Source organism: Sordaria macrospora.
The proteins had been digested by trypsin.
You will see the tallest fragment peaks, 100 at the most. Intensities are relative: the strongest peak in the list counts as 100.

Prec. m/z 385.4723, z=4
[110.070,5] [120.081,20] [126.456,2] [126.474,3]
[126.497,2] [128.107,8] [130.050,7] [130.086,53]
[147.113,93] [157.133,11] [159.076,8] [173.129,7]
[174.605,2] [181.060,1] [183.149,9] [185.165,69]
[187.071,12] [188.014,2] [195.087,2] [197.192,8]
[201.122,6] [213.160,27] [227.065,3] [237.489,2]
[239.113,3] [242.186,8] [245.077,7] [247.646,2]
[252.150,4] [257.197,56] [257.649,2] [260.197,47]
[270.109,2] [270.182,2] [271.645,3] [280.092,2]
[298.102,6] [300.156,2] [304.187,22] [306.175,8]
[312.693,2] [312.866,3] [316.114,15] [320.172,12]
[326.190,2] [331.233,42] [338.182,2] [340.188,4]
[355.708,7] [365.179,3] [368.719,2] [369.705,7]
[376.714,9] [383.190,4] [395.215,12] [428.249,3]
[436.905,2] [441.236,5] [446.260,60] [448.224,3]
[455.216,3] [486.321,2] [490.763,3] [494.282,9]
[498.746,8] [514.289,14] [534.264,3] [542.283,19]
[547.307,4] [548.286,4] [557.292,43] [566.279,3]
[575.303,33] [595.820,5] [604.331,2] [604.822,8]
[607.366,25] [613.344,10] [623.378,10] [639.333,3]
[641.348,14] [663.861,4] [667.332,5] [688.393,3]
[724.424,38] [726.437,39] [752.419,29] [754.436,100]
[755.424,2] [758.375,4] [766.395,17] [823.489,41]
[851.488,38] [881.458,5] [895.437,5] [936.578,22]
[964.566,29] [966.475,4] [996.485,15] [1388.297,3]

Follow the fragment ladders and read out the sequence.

The precursor has m/z 385.4723 and charge 4+, which gives a neutral mass of 1537.860 Da.

With water plus a proton (19.018) as the starting point, the y ladder from the C-terminus reads:
y1 147.113: +128.095 = K
y2 260.197: +113.084 = L/I
y3 331.233: +71.036 = A
y4 446.260: +115.027 = D
y5 575.303: +129.043 = E
y6 688.393: +113.090 = L/I
Going from the last y ion to the whole peptide (MH+): 850.47 = a gap (residues unknown)

With a proton (1.007) as the starting point, the b ladder from the N-terminus reads:
b2 213.160: +212.153 = maybe L/I + V; order not shown
b? 607.366: +394.206 = a gap (residues unknown)
b? 754.436: +147.070 = F
b? 851.488: +97.052 = P
b? 964.566: +113.078 = L/I

So far the sequence reads {212.153}{394.206}FPLEDALK, with masses in place of the unread parts. L stands for leucine or isoleucine, which have the same mass.

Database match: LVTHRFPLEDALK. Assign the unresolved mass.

212.153: LV, 212.152 by calculation
394.206: THR, 394.208 by calculation
The peptide's calculated mass is 1537.862 Da.

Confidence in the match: near certain
Marked peaks:
110.070	Imm-H
120.081	Imm-F
130.086	y1-17
147.113	y1
159.076	int DA-28
173.129	int VT-28
185.165	a2
187.071	int DA
201.122	int VT
213.160	b2
227.065	int ED-18
239.113	int TH
242.186	y2-18
245.077	int ED
252.150	b6^3
260.197	y2
298.102	int EDA-18
300.156	int DAL
304.187	b5^2
316.114	int EDA
320.172	int VTH-18
331.233	y3
338.182	int VTH
340.188	int PLE
368.719	b6-18^2
395.215	int THR
428.249	y4-18
441.236	int HRF
446.260	y4
455.216	int PLED
494.282	int VTHR
542.283	int THRF
547.307	b9^2
557.292	y5-18
575.303	y5
595.820	b10-18^2
604.331	y10-18^2
604.822	b10^2
607.366	b5
613.344	y10^2
639.333	int PLEDAL
663.861	y11^2
688.393	y6
726.437	a6
754.436	b6
823.489	a7
851.488	b7
936.578	a8
964.566	b8